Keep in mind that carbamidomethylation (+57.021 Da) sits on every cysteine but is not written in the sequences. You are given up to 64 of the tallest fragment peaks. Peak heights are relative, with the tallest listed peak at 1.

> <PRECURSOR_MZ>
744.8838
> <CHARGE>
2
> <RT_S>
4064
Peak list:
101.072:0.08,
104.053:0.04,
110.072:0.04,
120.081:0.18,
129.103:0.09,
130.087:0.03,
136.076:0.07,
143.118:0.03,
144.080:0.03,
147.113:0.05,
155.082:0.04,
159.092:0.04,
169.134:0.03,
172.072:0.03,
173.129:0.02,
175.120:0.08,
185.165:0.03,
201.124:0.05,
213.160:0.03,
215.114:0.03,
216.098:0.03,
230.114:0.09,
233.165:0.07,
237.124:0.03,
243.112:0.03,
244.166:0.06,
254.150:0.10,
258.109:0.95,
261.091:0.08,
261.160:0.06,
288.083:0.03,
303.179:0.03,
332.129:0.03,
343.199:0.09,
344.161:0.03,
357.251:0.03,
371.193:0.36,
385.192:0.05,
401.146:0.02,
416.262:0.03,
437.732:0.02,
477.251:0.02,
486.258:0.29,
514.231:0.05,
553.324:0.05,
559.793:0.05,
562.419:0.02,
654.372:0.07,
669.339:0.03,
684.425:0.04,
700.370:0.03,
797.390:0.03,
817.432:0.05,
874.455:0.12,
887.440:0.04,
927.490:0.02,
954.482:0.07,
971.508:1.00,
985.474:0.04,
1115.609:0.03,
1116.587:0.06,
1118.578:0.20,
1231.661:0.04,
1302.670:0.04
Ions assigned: y1 +R (175.120), y2 +Q (303.179), y3 +L (416.262), y4 +H (553.324), y5 +T (654.372), y6 +Y (817.432), y7 +G (874.455), y7++ (437.732), y8 +P (971.508), y8++ (486.258), y9 +F (1118.578), y9++ (559.793), y10 +L (1231.661), b2 +(+43.01)-DV (258.109), b3 +L (371.193), y8-NH3 (954.482), y8-H2O++ (477.251), a2 (230.114), a3 (343.199), internal PG (155.082), internal VL-CO (185.165), internal VL (213.160), internal LF-CO (233.165), internal LF (261.160), internal PGYTHL (669.339), imm(Q) (101.072), imm(H) (110.072), imm(F) (120.081), imm(Y) (136.076)
Candidate: (+43.01)-DVLFPGYTHLQR - 99%
PTMs: carbamylation on the N-terminus | Theoretical neutral mass: 1487.7521 Da | Matched intensity: 76% | Source protein: Argininosuccinate lyase (ASL, P04424) | Observed mass: 1487.753 Da

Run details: The origin of the sample is Homo sapiens. Sample details: material: liver tissue; method: LC-MS/MS, Q Exactive HF. Peptides were generated by digestion with trypsin. Peptides were fragmented with HCD.